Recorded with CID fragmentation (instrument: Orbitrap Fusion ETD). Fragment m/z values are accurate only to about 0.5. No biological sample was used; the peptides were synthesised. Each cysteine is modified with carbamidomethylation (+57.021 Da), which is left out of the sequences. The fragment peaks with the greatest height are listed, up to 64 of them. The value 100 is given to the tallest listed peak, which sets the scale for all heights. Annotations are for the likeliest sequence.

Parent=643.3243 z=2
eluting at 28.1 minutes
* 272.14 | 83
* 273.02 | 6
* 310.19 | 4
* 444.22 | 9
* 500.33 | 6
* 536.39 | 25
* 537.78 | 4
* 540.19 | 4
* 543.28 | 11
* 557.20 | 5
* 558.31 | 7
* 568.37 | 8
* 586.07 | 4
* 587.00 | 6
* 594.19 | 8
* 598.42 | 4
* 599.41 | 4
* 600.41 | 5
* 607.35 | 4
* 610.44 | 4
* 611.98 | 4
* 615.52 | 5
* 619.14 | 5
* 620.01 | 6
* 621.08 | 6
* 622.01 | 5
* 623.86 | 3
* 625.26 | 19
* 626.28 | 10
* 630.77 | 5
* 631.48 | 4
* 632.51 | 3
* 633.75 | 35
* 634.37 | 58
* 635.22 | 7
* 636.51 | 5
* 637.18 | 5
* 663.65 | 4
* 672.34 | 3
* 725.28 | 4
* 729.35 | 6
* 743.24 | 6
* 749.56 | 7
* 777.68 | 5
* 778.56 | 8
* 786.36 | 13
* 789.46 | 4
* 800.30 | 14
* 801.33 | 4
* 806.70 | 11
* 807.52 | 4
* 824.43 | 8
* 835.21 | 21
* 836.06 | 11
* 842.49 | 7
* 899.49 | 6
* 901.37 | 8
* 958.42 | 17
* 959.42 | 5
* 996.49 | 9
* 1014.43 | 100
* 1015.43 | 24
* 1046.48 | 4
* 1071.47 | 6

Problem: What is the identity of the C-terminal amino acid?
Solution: Residue: arginine (R).

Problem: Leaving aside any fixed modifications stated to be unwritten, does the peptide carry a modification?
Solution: No modifications to list.

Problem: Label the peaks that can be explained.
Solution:
272.14	y2 +PR
444.22	y4 +GD
543.28	y5 +V
672.34	y6 +E
729.35	y7 +G
786.36	y8 +G
901.37	y9 +D
958.42	y10 +G
1071.47	y11 +I
536.39	y11(2+)
500.33	b5
557.20	b6 +G
842.49	b9 +GEV
899.49	b10 +G
1014.43	b11 +D
310.19	b3-18
725.28	b8-18
824.43	b9-18
996.49	b11-18
634.37	precursor-18(2+)
959.42	y10 M+1
1015.43	b11 M+1

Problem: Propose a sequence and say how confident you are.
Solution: LTIGDGGEVGDPR
Match probability: 99%

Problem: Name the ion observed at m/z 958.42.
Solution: The ion y10 accounts for m/z 958.42: the last 10 residues (GDGGEVGDPR), charge 1+.

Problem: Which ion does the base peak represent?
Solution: For m/z 1014.43, the assignment is b11: the first 11 residues (LTIGDGGEVGD), charge 1+.

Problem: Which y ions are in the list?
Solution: y2, y4, y5, y6, y7, y8, y9, y10 and y11.